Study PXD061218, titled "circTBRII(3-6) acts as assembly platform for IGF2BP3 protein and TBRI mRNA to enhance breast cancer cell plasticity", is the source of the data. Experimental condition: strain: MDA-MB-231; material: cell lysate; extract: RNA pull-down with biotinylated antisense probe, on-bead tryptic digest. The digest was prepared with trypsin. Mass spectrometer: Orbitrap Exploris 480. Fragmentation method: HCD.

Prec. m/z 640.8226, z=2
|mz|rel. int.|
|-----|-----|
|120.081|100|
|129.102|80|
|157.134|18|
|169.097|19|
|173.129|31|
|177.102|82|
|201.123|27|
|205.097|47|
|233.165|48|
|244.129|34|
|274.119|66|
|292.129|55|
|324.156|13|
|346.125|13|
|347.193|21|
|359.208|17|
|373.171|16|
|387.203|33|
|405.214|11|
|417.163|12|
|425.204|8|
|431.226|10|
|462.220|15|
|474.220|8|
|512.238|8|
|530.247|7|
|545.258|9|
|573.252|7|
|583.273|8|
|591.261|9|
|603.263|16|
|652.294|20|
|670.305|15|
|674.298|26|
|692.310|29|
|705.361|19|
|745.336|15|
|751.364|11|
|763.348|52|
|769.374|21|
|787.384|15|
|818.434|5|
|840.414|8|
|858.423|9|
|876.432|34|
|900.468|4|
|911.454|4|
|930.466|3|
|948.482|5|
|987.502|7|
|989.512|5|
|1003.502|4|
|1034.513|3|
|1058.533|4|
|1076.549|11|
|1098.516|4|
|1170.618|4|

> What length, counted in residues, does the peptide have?
A total of 12 residues.

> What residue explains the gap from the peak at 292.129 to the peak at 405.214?
For a gap of 113.085, the match is leucine or isoleucine (L/I), with residue mass 113.084.

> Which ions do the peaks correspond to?
ion	m/z
immonium F	120.08
a2	177.10
b3-18	274.12
b3	292.13
y7	763.35
b2	205.10
internal DK	244.13
y8	876.43
b4-18	387.20
internal SL-28	173.13
y6	692.31
internal SL	201.12
y6-18	674.30
y3	347.19
y7-18^2+	373.17
y4	462.22
y7-18	745.34
internal TED	346.13
internal ATED	417.16
y10	1076.55
b4	405.21
y5	591.26
y8-18	858.42
internal TEDK	474.22
y5-18	573.25
y9	989.51
y10-18	1058.53

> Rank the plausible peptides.
- GFSLLATEDKEA	0.99